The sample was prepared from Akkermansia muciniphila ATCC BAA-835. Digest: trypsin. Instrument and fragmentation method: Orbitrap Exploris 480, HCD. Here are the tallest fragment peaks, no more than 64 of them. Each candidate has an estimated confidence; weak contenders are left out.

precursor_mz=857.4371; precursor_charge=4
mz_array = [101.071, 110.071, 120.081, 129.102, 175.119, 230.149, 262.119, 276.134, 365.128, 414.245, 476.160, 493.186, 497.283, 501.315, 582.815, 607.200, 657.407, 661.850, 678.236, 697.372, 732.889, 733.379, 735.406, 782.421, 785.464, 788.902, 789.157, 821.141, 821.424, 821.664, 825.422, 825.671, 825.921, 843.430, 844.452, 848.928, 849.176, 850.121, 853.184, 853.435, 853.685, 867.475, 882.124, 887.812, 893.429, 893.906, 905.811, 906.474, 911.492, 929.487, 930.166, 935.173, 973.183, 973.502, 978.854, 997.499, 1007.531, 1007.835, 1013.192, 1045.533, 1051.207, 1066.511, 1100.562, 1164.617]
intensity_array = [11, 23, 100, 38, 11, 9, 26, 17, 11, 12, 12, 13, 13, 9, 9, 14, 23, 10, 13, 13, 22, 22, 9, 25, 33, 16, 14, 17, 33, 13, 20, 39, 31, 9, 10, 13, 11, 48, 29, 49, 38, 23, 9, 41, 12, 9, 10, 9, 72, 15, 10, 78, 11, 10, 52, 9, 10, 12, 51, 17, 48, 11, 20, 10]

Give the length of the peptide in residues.
35 residues.

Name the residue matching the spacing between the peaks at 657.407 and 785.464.
The residue mass of glutamine (Q) is 128.059, which matches the gap of 128.057.

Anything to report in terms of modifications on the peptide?
None.

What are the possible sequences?
GAFNCMAALSQEARDKGIVAASAGNHAQGVALAAR
P(correct): 0.99

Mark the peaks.
175.119 is y1 +R, 501.315 is y5, 657.407 is y7 +GV, 785.464 is y8 +Q, 497.283 is y10^2+ +HA, 1164.617 is y12 +GN, 582.815 is y12^2+, 661.850 is y14^2+ +SA, 697.372 is y15^2+ +A, 732.889 is y16^2+ +A, 782.421 is y17^2+ +V, 867.475 is y19^2+ +GI, 735.406 is y23^3+, 850.121 is y26^3+ +SQE, 887.812 is y27^3+ +L, 911.492 is y28^3+ +A, 935.173 is y29^3+ +A, 978.854 is y30^3+ +M, 1013.192 is y31^3+ +C, 1051.207 is y32^3+ +N, 825.422 is y33^4+ +F, 276.134 is b3 +GAF, 493.186 is b5 +NC, 476.160 is b5-NH3, 607.200 is b6-NH3, 678.236 is b7-NH3, 101.071 is a2, 853.184 is parent-NH3^4+, 262.119 is int(FN), 365.128 is int(FNC), 110.071 is Imm-H, 120.081 is Imm-F, 825.671 is y33^4+ isotope, 825.921 is y33^4+ 2nd isotope, 853.435 is parent-NH3^4+ isotope, 853.685 is parent-NH3^4+ 2nd isotope